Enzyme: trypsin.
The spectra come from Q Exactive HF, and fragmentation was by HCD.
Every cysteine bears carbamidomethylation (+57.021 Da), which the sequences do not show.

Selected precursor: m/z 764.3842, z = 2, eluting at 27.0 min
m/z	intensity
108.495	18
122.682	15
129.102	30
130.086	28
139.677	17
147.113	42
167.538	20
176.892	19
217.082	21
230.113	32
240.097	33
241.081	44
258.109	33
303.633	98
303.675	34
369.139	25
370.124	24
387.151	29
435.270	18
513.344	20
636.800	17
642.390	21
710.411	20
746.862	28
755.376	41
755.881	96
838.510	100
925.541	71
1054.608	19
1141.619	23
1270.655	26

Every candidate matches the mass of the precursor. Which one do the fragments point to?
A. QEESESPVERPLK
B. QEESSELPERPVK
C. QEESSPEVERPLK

Result: A, QEESESPVERPLK.

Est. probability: 99%
Ion assignments:
838.510 y7
755.881 precursor-NH3²⁺
925.541 y8
241.081 b2-NH3
147.113 y1
755.376 precursor-H2O²⁺
258.109 b2
240.097 b2-H2O
230.113 a2
129.102 y1-H2O
387.151 b3
130.086 y1-NH3
1270.655 y11
369.139 b3-H2O
370.124 b3-NH3
1141.619 y10
642.390 y5
217.082 int ES
513.344 y4
1054.608 y9